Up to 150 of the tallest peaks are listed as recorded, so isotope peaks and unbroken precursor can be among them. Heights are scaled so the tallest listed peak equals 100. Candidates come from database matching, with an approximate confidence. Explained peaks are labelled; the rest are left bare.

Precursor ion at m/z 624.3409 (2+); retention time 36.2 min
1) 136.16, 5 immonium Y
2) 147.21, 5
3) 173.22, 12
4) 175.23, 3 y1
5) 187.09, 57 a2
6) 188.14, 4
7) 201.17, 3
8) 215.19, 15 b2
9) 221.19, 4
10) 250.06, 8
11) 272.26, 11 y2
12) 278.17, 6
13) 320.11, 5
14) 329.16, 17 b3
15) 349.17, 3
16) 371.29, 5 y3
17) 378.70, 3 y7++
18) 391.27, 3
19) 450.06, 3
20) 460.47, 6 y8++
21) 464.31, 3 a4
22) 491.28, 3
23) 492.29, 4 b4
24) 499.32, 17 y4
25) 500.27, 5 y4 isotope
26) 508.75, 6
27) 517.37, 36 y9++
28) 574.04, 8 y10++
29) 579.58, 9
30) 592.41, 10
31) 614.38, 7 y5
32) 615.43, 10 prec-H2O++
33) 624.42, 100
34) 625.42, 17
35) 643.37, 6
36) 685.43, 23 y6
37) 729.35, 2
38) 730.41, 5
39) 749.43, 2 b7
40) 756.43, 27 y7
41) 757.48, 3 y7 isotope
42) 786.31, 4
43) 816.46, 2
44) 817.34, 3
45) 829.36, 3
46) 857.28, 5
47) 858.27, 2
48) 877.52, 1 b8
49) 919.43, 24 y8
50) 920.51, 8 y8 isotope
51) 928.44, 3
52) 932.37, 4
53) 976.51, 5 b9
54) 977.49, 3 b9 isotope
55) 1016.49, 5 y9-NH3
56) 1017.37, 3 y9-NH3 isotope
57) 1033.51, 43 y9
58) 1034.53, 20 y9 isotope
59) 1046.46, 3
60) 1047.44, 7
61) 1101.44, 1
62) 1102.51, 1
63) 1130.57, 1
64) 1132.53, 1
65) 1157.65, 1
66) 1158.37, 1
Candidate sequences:
- TINYAADKVPR (prob. 99%)
Mods: none | Calculated mass: 1246.6670 Da | Precursor error: +0.2 ppm | Backbone bonds with an ion: 10 of 10 | Protein: Apolipoprotein Bb, tandem duplicate 1 isoform X1 (apobb.1, A0A8M2B7H0) | Protein positions: 685-695 | Precursor neutral mass: 1246.667 Da

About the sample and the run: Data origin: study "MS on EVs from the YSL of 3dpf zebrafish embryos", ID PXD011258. Taxonomy: Danio rerio. Sample conditions: material: extracellular vesicles. The digesting enzyme was trypsin. Instrument and fragmentation method: LTQ Orbitrap, HCD. Fragment m/z values are accurate only to about 0.5.